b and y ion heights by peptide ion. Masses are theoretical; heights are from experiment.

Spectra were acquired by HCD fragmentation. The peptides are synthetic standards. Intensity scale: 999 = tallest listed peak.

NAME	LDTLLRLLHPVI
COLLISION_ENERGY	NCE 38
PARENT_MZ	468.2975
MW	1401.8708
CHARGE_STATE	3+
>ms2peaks
328.22; 999 y3
847.55; 829 y7
825.52; 759 b7
231.17; 420 y2
229.12; 280 b2
424.28; 260 y7^2
712.44; 220 b6
132.10; 170 y1
938.60; 120 b8
587.89; 110 y10^2
645.40; 90 y11^2
960.64; 80 y8
443.25; 60 b4
691.45; 60 y6
330.17; 50 b3
465.28; 50 y4
537.36; 50 y9^2
636.40; 50 b11^2
480.82; 40 y8^2

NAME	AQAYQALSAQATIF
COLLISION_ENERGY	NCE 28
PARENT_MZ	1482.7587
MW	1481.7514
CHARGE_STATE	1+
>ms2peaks
633.30; 999 b6
746.38; 976 b7
904.45; 919 b9
1103.55; 873 b11
434.20; 792 b4
1032.51; 746 b10
833.42; 735 b8
562.26; 562 b5
200.10; 368 b2
271.14; 368 b3
1204.60; 218 b12

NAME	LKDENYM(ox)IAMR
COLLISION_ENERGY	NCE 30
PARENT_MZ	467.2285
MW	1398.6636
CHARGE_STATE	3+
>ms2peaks
490.28; 999 y4
377.20; 739 y3
175.12; 280 y1
637.32; 250 y5
763.36; 220 b6
306.16; 170 y2
600.30; 150 b5
242.19; 70 b2
643.80; 70 y10^2
910.40; 60 b7
319.16; 40 y5^2
400.69; 40 y6^2
357.21; 30 b3
382.18; 30 b6^2
486.26; 30 b4
800.38; 30 y6
1094.52; 20 b9

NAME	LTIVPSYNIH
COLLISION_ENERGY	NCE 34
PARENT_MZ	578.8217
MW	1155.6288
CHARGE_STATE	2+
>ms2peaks
730.35; 999 y6
215.14; 851 b2
365.68; 500 y6^2
156.08; 444 y1
328.22; 222 b3
269.16; 185 y2
383.20; 185 y3
829.42; 166 y7
546.27; 130 y4
633.30; 130 y5
427.29; 55 b4
942.50; 55 y8
415.21; 37 y7^2

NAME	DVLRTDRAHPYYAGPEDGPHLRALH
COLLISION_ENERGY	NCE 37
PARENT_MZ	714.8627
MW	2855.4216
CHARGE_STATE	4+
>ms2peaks
156.08; 999 y1
450.76; 440 y8^2
978.96; 400 b17^2
808.40; 340 b14^2
609.38; 210 y5
746.44; 180 y6
373.72; 150 y6^2
532.78; 140 b9^2
921.45; 140 b16^2
422.25; 130 y7^2
700.36; 120 b6
744.37; 120 b12^2
662.84; 100 b11^2
779.89; 100 b13^2
900.52; 100 y8
1007.47; 100 b18^2
496.30; 90 y4
839.75; 90 b22^3
508.28; 80 y9^2
863.43; 80 b23^3
901.12; 80 b24^3
843.49; 50 y7
269.16; 40 y2
428.74; 40 b7^2
621.32; 40 y11^2
649.83; 40 y12^2
1015.54; 40 y9
305.20; 30 y5^2
581.31; 30 b10^2
685.35; 30 y13^2
750.02; 30 b20^3
766.88; 30 y14^2
215.10; 20 b2
340.20; 20 y3
484.29; 20 b4
539.27; 20 b14^3
572.80; 20 y10^2
598.30; 20 y16^3
843.75; 20 y22^3
1144.59; 20 y10
464.25; 10 b8^2
496.58; 10 b12^3
585.34; 10 b5
652.98; 10 b17^3
787.72; 10 b21^3
856.93; 10 b15^2
896.94; 10 y16^2

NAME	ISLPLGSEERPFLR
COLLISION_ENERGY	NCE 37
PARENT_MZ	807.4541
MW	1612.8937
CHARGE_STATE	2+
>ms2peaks
650.85; 999 y11^2
201.12; 899 b2
175.12; 829 y1
532.32; 549 y4
707.40; 230 y12^2
750.91; 180 y13^2
1300.70; 180 y11
602.33; 120 y10^2
688.43; 120 y5
545.79; 90 y9^2
1090.56; 80 y9
817.47; 70 y6
288.20; 60 y2
1082.58; 60 b10
1203.65; 60 y10
1413.78; 50 y12
314.21; 40 b3
411.26; 40 b4
1439.79; 40 b13
473.76; 30 y7^2
1033.54; 30 y8
1326.71; 30 b12
435.27; 20 y3
517.27; 20 y8^2
946.51; 20 y7

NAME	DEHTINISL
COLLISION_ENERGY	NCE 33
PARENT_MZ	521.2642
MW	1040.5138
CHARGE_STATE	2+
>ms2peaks
710.31; 999 b6
219.13; 679 y2
132.10; 529 y1
823.39; 330 b7
483.18; 270 b4
596.27; 230 b5
110.07; 120 Imm-H
355.66; 90 b6^2
382.14; 90 b3
910.43; 60 b8
455.72; 30 b8^2
245.08; 20 b2

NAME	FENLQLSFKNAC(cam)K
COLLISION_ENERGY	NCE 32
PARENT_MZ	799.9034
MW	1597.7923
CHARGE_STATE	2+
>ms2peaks
391.16; 999 b3
854.42; 859 y7
967.50; 789 y8
277.12; 739 b2
1095.56; 470 y9
492.22; 370 y4
307.14; 360 y2
504.25; 310 b4
620.32; 280 y5
767.39; 260 y6
1208.65; 200 y10
661.85; 190 y11^2
147.11; 180 y1
378.18; 170 y3
1322.69; 170 y11
548.28; 160 y9^2
604.83; 140 y10^2
632.30; 90 b5
745.39; 70 b6
726.37; 60 y12^2